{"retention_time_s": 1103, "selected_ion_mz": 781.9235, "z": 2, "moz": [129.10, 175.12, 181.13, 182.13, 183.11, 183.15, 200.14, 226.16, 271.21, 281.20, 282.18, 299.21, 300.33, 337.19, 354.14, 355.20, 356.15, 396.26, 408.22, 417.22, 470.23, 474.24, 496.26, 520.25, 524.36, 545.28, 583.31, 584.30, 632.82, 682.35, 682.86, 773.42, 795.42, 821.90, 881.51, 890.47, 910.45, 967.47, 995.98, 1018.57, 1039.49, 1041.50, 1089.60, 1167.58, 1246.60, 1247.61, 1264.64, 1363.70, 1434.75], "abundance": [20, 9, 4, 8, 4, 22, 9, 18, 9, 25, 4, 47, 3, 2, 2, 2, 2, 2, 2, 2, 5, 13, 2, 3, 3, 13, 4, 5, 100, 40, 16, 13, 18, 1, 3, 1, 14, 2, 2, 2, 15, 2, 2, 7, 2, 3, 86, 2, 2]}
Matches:
  KAVPKEDIHAGGGGAR (0.99)
Molecular formula: C66H111N23O21 | Precursor mass error: -0.0 ppm | Intensity explained: 79% | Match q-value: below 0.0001 | Taxon: Mus musculus | Measured neutral mass: 1561.832 Da | Order not shown by the fragments: G12-A15
Explained peaks:
y_1 175.12
b_2-H2O 182.13
b_2-NH3 183.11
b_2 200.14
internal-PK 226.16
a_3 271.21
b_3-H2O 281.20
b_3-NH3 282.18
b_3 299.21
internal-PKE-H2O 337.19
internal-PKE 355.20
b_4 396.26
y_5 417.22
internal-PKED 470.23
y_6 474.24
y_11^2+ 520.25
b_5 524.36
y_7 545.28
internal-PKEDI 583.31
y_12^2+ 584.30
y_13^2+ 632.82
precursor-NH3^2+ 773.42
y_9 795.42
b_8 881.51
y_10 910.45
b_9 1018.57
y_11 1039.49
b_10 1089.60
y_12 1167.58
y_13-NH3 1247.61
y_13 1264.64
y_14 1363.70
y_15 1434.75

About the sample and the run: Origin (species): Mus musculus. Recorded for this sample: material: nuclear extract; extract: GFP-trap immunoprecipitate. The protein sample was treated with trypsin for digestion. Recorded with HCD fragmentation (instrument: Q Exactive HF-X).